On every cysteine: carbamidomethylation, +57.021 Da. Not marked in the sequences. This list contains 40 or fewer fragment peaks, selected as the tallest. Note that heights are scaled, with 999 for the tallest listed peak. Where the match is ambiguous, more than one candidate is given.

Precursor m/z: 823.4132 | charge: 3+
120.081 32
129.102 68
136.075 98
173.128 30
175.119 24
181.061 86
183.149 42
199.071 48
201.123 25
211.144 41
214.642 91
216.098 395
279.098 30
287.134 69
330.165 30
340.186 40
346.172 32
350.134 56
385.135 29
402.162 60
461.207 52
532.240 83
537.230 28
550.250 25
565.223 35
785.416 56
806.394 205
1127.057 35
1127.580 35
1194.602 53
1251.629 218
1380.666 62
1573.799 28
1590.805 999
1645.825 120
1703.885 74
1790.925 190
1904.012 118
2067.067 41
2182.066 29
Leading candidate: SQADYISIPIEGPYKPAHYRY
Probability: 99%
Other contenders: none
Modified residues: none; Molecular formula: C115H166N28O33; Precursor mass error: +0.2 ppm; Bond coverage: 11 of 20; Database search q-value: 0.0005; Protein's organism: Brachypodium distachyon; Measured neutral mass: 2467.218 Da
Fragment assignments:
120.081 32 unassigned
129.102 68 unassigned
136.075 98 imm(Y)
173.128 30 internal-IS-CO
175.119 24 unassigned
181.061 86 unassigned
183.149 42 internal-IP-CO
199.071 48 b2-NH3
201.123 25 internal-IS
211.144 41 internal-IP
214.642 91 unassigned
216.098 395 b2
279.098 30 internal-DY
287.134 69 b3
330.165 30 unassigned
340.186 40 internal-PIE
346.172 32 unassigned
350.134 56 internal-ADY
385.135 29 b4-NH3
402.162 60 b4
461.207 52 unassigned
532.240 83 unassigned
537.230 28 a5
550.250 25 unassigned
565.223 35 b5
785.416 56 unassigned
806.394 205 y6
1127.057 35 unassigned
1127.580 35 unassigned
1194.602 53 y9
1251.629 218 y10
1380.666 62 y11
1573.799 28 unassigned
1590.805 999 y13
1645.825 120 unassigned
1703.885 74 y14
1790.925 190 y15
1904.012 118 y16
2067.067 41 y17
2182.066 29 unassigned

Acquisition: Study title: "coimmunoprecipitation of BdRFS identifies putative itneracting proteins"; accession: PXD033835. The analysed material came from Brachypodium distachyon. Sample details: material: leaf; health: healthy; extract: co-immunoprecipitation eluate, in-gel trypsin digest. The enzyme used for digestion was trypsin. Data acquired on Q Exactive HF. Fragment m/z values are singly charged equivalents where a charge could be assigned, and as recorded otherwise.